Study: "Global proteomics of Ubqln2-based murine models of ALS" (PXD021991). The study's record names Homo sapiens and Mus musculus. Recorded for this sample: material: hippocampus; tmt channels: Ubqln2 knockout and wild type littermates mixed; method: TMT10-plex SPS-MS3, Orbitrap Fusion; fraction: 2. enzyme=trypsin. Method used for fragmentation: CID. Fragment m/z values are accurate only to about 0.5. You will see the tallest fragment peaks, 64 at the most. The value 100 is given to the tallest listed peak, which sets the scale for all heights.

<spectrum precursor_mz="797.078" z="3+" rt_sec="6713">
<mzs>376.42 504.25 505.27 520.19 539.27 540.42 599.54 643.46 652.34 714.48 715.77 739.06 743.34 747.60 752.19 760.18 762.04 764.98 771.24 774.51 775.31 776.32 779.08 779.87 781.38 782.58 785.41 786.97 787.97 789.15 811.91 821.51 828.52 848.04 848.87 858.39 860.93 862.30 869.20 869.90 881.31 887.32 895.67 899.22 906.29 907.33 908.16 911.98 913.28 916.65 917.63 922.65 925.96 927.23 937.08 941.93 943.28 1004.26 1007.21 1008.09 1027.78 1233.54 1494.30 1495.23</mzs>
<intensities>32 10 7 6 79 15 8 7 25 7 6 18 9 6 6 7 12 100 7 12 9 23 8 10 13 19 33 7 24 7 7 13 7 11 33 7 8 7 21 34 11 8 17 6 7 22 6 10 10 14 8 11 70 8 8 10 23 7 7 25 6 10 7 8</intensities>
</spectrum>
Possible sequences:
- TTVLLADM[+15.9949]NDFGTVNEIYK[+229.1629], high
Chemical formula: C103[13C]4H170N23[15N]O35S
Calculated mass: 2388.2086 Da
Share of listed intensity explained: 40%
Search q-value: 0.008
Precursor neutral mass: 2388.212 Da
Residues the ladder does not order: T1-D7, N9-N15
Fragment assignments: 376.42 is y1 | 539.27 is y2 | 540.42 is y2+i | 652.34 is y3 | 714.48 is b7 | 739.06 is b14-H2O^2 | 764.98 is y11^2 | 781.38 is y4 | 869.90 is b16^2 | 887.32 is y13-NH3^2 or y13-H2O^2 | 925.96 is b17^2